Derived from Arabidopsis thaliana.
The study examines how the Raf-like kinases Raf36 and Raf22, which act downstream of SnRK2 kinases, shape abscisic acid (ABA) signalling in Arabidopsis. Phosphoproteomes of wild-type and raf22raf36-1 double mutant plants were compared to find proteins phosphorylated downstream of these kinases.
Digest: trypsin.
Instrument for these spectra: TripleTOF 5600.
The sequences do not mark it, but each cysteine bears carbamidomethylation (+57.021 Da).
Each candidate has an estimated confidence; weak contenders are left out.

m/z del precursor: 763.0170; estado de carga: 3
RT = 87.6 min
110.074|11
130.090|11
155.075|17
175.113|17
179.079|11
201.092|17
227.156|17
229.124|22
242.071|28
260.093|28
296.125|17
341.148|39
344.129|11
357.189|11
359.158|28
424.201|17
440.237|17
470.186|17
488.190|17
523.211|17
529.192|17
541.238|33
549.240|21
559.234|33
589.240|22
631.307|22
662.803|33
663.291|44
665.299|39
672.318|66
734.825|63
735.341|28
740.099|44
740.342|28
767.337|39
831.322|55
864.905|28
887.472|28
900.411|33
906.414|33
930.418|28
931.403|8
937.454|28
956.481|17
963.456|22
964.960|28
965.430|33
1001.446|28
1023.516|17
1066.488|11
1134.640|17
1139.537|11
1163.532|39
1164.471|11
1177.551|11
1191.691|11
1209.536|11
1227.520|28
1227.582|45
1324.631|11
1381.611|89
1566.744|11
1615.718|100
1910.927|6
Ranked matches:
1. DGSVEALFSGPPEAVDEM[Oxidation]HQR [99%]
PTMs: oxidation on M18; Monoisotopic mass: 2286.0223 Da; Precursor mass error: +3.0 ppm; Matched intensity: 62%; Backbone bonds with an ion: 14 of 20; Neutral mass: 2286.029 Da
Explained peaks:
ion	m/z
y14	1615.718
y12	1381.611
b7	672.318
y13^2	734.825
y6	831.322
y10-CH4SO	1163.532
b4-H2O	341.148
y6-CH4SO	767.337
b9	906.414
y16^2	900.411
b6-H2O	541.238
b6	559.234
y11^2	662.803
y7	930.418
y10	1227.520
b3-H2O	242.071
b3	260.093
b4	359.158
y15^2	864.905
y8-CH4SO	937.454
y17^2	964.960
y8	1001.446
b10	963.456
b5	488.190
y1	175.113
y3	440.237
b5-H2O	470.186
y9-CH4SO	1066.488
imm H	110.074
b12-H2O	1139.537
y10-H2O	1209.536
y11	1324.631
y17-H2O	1910.927